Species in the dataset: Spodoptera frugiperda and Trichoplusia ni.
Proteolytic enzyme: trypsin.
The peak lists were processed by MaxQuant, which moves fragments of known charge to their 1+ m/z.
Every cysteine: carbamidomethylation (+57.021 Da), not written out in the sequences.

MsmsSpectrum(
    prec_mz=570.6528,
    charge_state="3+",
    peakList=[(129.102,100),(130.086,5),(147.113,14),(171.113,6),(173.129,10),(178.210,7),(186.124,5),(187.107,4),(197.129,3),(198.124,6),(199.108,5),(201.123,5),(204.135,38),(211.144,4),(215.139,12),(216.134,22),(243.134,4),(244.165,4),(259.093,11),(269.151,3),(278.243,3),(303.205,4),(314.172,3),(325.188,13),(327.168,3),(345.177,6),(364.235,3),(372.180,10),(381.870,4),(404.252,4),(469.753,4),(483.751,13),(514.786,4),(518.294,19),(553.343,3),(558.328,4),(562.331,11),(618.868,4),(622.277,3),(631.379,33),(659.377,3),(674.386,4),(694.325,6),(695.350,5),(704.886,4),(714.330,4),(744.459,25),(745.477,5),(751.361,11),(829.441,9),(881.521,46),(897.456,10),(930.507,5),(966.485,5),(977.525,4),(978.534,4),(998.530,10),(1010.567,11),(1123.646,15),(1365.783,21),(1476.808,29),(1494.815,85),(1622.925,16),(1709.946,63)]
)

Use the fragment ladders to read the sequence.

The neutral mass of the precursor (m/z 570.6528, 3+) is 1708.937 Da.

Starting from water plus a proton (19.018), the y series reads from the C-terminus:
y1 147.113: +128.095 = K
y2 204.135: +57.022 = G
y3 303.205: +99.070 = V
y4 404.252: +101.047 = T
y5 518.294: +114.042 = N
y6 631.379: +113.085 = L/I
y7 744.459: +113.080 = L/I
y8 881.521: +137.062 = H
y9 1010.567: +129.046 = E
y10 1123.646: +113.079 = L/I
y12 1365.783: +242.137 = possibly E + L/I, or K + N
y13 1494.815: +129.032 = E
y14 1622.925: +128.110 = K
Intact peptide (MH+) less the final y ion: 87.02 = S

Here is the b series, read from the N-terminus and starting from a proton (1.007):
b2 216.134: +215.127 = possibly K + S
b3 345.177: +129.043 = E
b? 829.441: +484.264 = an unresolved gap
b? 966.485: +137.044 = H

What the steps support is SKE{242.137}LEHLLNTVGK; they leave the rest open. L is written for L/I.

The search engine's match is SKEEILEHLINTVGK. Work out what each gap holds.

The gap of 242.137 is EI, calculated 242.127.
The peptide's calculated mass is 1708.936 Da.

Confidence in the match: confident
Fragment ions: 129.102 [y1-H2O], 1494.815 [y13], 1709.946 [precursor], 881.521 [y8], 204.135 [y2], 631.379 [y6], 1476.808 [y13-H2O], 744.459 [y7], 216.134 [b2], 1365.783 [y12], 518.294 [y5], 1622.925 [y14], 1123.646 [y10], 147.113 [y1], 483.751 [b8++], 215.139 [int(EI-CO)], 259.093 [int(EE)], 1010.567 [y9], 562.331 [y10++], 372.180 [int(EEI)], 173.129 [int(TV-CO)], 829.441 [b7], 198.124 [b2-H2O], 345.177 [b3], 186.124 [y2-H2O], 199.108 [b2-NH3], 201.123 [int(TV)], 130.086 [y1-NH3], 966.485 [b8], 618.868 [y11++], 303.205 [y3], 404.252 [y4], 243.134 [int(EI)], 674.386 [y12-H2O++], 187.107 [y2-NH3], 327.168 [b3-H2O], 364.235 [int(HLI)]